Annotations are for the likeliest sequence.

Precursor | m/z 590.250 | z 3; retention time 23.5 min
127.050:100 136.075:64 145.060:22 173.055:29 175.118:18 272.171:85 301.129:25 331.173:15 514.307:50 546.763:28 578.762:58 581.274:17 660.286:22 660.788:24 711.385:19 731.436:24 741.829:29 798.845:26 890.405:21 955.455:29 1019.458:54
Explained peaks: 175.118 is y1, 272.171 is y2, 514.307 is y3, 331.173 is y4^2+, 890.405 is y7, 1019.458 is y8, 578.762 is y9^2+, 660.286 is y10^2+, 741.829 is y11^2+, 798.845 is y12^2+, 173.055 is b2, 711.385 is y6-CH4SO, 955.455 is y8-CH4SO, 546.763 is y9-CH4SO^2+, 145.060 is a2, 301.129 is int YH, 136.075 is imm. Y, 660.788 is y10^2+ iso1
Potential peptides:
* GDNYYHEDGGM[+15.9949]K[+114.0429]PR (99%)
Modifications: oxidation on M11 and a diglycine remnant of ubiquitin on K12
Chemical formula: C73H105N23O27S
Theoretical neutral mass: 1767.7271 Da
Organism: Mus musculus
Precursor neutral mass: 1767.728 Da
Cleavage: one end was not made by the enzyme
Order not shown by the fragments: G1-D2, D8-G10

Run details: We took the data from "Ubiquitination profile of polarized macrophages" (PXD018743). The analysed material came from Mus musculus. Conditions of this sample: material: macrophages; treatment: lipopolysaccharide; extract: K-ε-GG ubiquitin remnant peptide enrichment. The protease here was trypsin. Spectra from Q Exactive, fragmentation method HCD.